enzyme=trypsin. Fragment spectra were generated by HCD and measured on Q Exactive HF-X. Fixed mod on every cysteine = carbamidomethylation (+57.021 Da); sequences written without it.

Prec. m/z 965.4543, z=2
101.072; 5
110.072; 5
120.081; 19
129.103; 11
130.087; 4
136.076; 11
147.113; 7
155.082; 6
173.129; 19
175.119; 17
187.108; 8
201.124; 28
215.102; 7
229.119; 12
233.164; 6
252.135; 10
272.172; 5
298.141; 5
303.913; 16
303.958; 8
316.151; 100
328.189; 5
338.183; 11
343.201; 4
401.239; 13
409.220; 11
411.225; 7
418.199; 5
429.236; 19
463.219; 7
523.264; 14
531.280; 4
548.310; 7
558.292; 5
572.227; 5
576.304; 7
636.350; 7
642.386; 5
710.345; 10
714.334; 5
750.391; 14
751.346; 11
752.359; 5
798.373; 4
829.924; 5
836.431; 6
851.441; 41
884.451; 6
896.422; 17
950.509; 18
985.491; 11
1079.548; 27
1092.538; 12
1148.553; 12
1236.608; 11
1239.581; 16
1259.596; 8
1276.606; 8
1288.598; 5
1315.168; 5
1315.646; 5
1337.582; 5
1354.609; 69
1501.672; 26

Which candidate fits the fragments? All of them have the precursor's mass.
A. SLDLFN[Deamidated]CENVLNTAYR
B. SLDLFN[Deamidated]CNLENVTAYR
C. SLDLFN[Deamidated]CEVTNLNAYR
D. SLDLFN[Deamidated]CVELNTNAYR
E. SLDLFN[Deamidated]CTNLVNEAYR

SLDLFN[Deamidated]CEVTNLNAYR, listed as C.

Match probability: 99%
Interpreted peaks:
y1 175.119
y2 338.183
y3 409.220
y4 523.264
y5 636.350
y6 750.391
y7 851.441
y8 950.509
y9 1079.548
y10 1239.581
y11 1354.609
y12 1501.672
y12^2 751.346
b2 201.124
b3 316.151
b4 429.236
b5 576.304
y11-NH3 1337.582
b3-H2O 298.141
b4-H2O 411.225
b5-H2O 558.292
a2 173.129
a4 401.239
a5 548.310
int(LD) 229.119
immonium F 120.081
immonium Y 136.076